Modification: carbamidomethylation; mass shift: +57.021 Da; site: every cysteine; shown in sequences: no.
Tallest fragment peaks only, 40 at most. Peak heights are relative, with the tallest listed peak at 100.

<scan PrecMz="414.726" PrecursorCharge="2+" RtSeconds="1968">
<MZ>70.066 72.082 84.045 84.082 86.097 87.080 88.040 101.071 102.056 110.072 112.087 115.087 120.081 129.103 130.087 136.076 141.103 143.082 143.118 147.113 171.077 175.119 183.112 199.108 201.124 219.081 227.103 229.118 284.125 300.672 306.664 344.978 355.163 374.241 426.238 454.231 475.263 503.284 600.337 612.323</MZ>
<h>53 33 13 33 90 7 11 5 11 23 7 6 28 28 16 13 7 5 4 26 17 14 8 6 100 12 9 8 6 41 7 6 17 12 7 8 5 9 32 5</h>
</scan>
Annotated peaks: [(147.113, "y1"), (374.241, "y4"), (503.284, "y5"), (600.337, "y6"), (300.672, "y6(2+)"), (229.118, "b2"), (129.103, "y1-H2O"), (130.087, "y1-NH3"), (88.040, "a1"), (201.124, "a2"), (199.108, "int PE-CO"), (227.103, "int PE"), (284.125, "int PEG"), (355.163, "int PEGA"), (454.231, "int PEGAV"), (70.066, "imm(P)"), (72.082, "imm(V)"), (84.045, "imm(E-H2O)"), (84.082, "imm(K-NH3)"), (86.097, "imm(L/I)"), (102.056, "imm(E)")]
Likeliest peptide: DLPEGAVK, 95%
Bond coverage: 4 of 7
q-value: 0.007
Taxon: Homo sapiens

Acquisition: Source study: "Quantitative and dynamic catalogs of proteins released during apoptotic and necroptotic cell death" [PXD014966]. The sample under study is from Homo sapiens. Conditions of this sample: time: 7 h; method: label-free. The peptides result from digestion with trypsin. Fragmentation was carried out by HCD.